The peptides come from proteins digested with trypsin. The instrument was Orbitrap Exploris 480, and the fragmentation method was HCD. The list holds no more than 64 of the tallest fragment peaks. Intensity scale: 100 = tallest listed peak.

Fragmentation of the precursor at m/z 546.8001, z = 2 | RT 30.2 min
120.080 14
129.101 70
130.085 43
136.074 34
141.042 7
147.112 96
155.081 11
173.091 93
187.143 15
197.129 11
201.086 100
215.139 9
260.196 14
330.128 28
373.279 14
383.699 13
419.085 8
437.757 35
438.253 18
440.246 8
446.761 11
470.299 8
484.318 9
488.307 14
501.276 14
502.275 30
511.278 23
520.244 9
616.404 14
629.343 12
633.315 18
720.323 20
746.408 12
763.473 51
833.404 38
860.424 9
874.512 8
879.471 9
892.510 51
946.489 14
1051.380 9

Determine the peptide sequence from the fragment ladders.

For precursor m/z 546.8001 and charge 2+: neutral mass 1091.586 Da.

The y ladder begins at 19.018 (water plus a proton) and is read from the C-terminus:
y1 147.112: +128.094 = K
y2 260.196: +113.084 = L/I
y3 373.279: +113.083 = L/I
y4 488.307: +115.028 = D
y5 616.404: +128.097 = K
y6 763.473: +147.069 = F
y7 892.510: +129.037 = E
What remains between the final y ion and the whole peptide (MH+)? 200.08 = a gap that fits A + E (order open)

b series, N-terminal residue first, counted from a proton (1.007):
b2 201.086: +200.079 = a gap that fits A + E (order open)
b3 330.128: +129.042 = E
b ion 720.323: +390.195 = an unread stretch
b ion 833.404: +113.081 = L/I
b ion 946.489: +113.085 = L/I
MH+ minus water minus the last b ion: 128.09 = K

Reading, N- to C-terminus: {200.079}EFKDLLK (unresolved stretches are given as masses). I and L are not distinguished.

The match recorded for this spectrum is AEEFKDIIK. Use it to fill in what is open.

200.079 Da is AE, whose residues add up to 200.080.
Peptide mass: 1091.586 Da (calculated).

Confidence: 0.99
Interpreted peaks: {"immonium F": 120.080, "y1-H2O": 129.101, "y1-NH3": 130.085, "y1": 147.112, "a2": 173.091, "b2": 201.086, "y2": 260.196, "b3": 330.128, "y3": 373.279, "y7-H2O++": 437.757, "y7-NH3++": 438.253, "y7++": 446.761, "y4-H2O": 470.299, "y4": 488.307, "y8-H2O++": 502.275, "y8++": 511.278, "y5": 616.404, "b6": 720.323, "y6": 763.473, "b7": 833.404, "y7-H2O": 874.512, "y7": 892.510, "b8": 946.489}